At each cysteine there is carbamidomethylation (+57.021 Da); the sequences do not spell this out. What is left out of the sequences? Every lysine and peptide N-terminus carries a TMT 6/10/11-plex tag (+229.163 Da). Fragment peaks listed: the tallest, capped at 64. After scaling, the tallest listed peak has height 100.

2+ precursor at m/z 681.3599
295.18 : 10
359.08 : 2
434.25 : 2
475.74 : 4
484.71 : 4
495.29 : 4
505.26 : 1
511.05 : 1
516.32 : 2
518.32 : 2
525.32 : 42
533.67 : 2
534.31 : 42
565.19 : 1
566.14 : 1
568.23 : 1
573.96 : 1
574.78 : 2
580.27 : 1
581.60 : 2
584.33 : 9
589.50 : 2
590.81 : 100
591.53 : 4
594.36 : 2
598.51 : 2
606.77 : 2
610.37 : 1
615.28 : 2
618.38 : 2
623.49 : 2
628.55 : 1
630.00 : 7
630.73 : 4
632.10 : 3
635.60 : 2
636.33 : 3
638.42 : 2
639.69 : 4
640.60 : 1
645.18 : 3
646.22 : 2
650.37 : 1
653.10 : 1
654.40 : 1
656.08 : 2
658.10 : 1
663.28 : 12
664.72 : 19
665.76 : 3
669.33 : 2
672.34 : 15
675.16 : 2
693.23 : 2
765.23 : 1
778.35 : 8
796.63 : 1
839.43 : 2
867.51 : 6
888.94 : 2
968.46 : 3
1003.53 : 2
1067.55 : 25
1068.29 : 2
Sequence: EPQPGETVIY
Certainty: 0.98
PTMs: only the fixed ones | Elemental formula: C59[13C]4H97N12[15N]O20 | Calculated mass: 1360.7077 Da | Precursor error: -1.8 ppm | Intensity explained: 23% | Bonds covered: 5 of 9 | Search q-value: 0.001 | From protein: Ethanolamine-phosphate cytidylyltransferase (Pcyt2, O88637) | Protein positions: 226-235 | Precursor neutral mass: 1360.705 Da | Termini: one end was not made by the enzyme
Interpreted peaks:
295.18 : 10 [y2]
359.08 : 2 [?]
434.25 : 2 [?]
475.74 : 4 [?]
484.71 : 4 [?]
495.29 : 4 [y4]
505.26 : 1 [?]
511.05 : 1 [?]
516.32 : 2 [?]
518.32 : 2 [?]
525.32 : 42 [?]
533.67 : 2 [?]
534.31 : 42 [?]
565.19 : 1 [?]
566.14 : 1 [?]
568.23 : 1 [?]
573.96 : 1 [?]
574.78 : 2 [?]
580.27 : 1 [?]
581.60 : 2 [?]
584.33 : 9 [b3]
589.50 : 2 [?]
590.81 : 100 [?]
591.53 : 4 [?]
594.36 : 2 [?]
598.51 : 2 [?]
606.77 : 2 [?]
610.37 : 1 [?]
615.28 : 2 [?]
618.38 : 2 [?]
623.49 : 2 [?]
628.55 : 1 [?]
630.00 : 7 [?]
630.73 : 4 [?]
632.10 : 3 [?]
635.60 : 2 [?]
636.33 : 3 [?]
638.42 : 2 [?]
639.69 : 4 [?]
640.60 : 1 [?]
645.18 : 3 [?]
646.22 : 2 [?]
650.37 : 1 [?]
653.10 : 1 [?]
654.40 : 1 [?]
656.08 : 2 [?]
658.10 : 1 [?]
663.28 : 12 [b4-H2O or y6-H2O]
664.72 : 19 [?]
665.76 : 3 [?]
669.33 : 2 [?]
672.34 : 15 [p-H2O 2+]
675.16 : 2 [?]
693.23 : 2 [?]
765.23 : 1 [?]
778.35 : 8 [y7]
796.63 : 1 [?]
839.43 : 2 [?]
867.51 : 6 [b6]
888.94 : 2 [?]
968.46 : 3 [b7]
1003.53 : 2 [y9]
1067.55 : 25 [b8]
1068.29 : 2 [?]

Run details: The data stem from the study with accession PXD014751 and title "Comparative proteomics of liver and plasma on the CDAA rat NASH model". Source organism: Rattus norvegicus. Recorded for this sample: strain: Han Wistar (RjHan:WI); time: 12 weeks on diet; diet: CDAA and CSAA animals mixed in one TMT plex. The proteins had been digested by trypsin. The spectra come from Orbitrap Fusion Lumos, and fragmentation was by CID. Fragment masses are of low resolution, good to about 0.5 m/z.